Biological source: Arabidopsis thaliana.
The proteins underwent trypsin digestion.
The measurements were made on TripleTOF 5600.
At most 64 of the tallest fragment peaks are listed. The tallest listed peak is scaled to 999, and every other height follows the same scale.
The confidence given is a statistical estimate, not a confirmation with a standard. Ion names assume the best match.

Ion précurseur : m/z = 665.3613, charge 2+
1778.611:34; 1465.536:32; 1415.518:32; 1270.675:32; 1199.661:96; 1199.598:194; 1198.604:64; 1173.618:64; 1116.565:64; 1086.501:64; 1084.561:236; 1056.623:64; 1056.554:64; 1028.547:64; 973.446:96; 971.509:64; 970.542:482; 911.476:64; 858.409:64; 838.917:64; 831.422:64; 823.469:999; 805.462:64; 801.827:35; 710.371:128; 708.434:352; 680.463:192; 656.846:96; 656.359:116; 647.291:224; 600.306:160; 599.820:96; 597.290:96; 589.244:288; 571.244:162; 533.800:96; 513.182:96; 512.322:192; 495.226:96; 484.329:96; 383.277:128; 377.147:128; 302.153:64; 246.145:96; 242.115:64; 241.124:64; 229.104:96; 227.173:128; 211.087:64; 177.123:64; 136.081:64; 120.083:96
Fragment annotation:
- imm. F, 120.083
- b2, 227.173
- y2, 246.145
- internal-DFN, 377.147
- b3, 383.277
- b4, 512.322
- b10^2, 599.820
- y10-NH3^2, 600.306
- parent-H2O^2, 656.359
- parent-NH3^2, 656.846
- b6, 708.434
- b7-H2O, 805.462
- b7, 823.469
- b8, 970.542
- b9, 1084.561
- y9-NH3, 1086.501
- b10, 1198.604
- y10-NH3, 1199.598
Candidate peptides:
#1 LLREPVDFNNL: 0.99
Mods: none; Theoretical neutral mass: 1328.7089 Da; Mass error: -0.6 ppm; Explained intensity: 56%; Bonds covered: 8 of 10; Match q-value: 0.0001; Neutral mass: 1328.708 Da; Order not shown by the fragments: P5-V6